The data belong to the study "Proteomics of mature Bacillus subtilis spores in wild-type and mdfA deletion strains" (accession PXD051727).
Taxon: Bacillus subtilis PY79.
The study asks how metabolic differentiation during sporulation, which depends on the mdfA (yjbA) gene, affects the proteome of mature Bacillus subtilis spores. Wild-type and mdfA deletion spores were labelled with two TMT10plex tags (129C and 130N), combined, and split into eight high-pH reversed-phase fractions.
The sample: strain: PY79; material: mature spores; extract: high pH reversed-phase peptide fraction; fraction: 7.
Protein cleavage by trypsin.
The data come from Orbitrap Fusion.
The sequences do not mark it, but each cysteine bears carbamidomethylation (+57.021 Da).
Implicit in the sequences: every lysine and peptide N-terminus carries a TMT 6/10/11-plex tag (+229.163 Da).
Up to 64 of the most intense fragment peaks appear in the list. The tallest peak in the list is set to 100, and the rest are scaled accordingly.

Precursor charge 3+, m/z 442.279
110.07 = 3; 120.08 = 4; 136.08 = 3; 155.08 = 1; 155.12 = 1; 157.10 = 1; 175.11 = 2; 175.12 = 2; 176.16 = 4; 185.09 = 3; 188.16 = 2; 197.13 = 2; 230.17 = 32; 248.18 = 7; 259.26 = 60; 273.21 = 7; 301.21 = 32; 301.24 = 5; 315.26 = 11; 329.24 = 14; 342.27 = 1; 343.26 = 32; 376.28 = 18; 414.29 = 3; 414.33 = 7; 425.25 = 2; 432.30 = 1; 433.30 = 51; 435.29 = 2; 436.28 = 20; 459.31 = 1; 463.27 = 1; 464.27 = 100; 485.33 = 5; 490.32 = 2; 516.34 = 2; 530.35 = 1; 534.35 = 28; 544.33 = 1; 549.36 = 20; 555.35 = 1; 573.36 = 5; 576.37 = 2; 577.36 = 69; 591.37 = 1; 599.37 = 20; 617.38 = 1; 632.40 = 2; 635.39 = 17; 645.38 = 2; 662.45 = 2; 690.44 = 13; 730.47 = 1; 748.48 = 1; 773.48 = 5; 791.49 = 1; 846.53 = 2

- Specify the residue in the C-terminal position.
  Lysine, i.e. K.

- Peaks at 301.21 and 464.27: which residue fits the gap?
  It works out to 163.06, which fits tyrosine (Y) (residue mass 163.06).

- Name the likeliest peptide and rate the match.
  1. AYILTTGK, probability 0.99

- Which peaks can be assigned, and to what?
  y1: 376.28
y2: 433.30
y3: 534.35
y4: 635.39
y5: 748.48
b1: 301.21
b2: 464.27
b3: 577.36
b4: 690.44
b5: 791.49
y3-H2O: 516.34
y4-H2O: 617.38
y5-H2O: 730.47
b5-H2O: 773.48
a1: 273.21
a3: 549.36
a4: 662.45
precursor-H2O^3: 436.28
immonium Y: 136.08
whole tag: 230.17

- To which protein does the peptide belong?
  Spore germination protein A1 (gerAA, P07868), residues 110 to 117.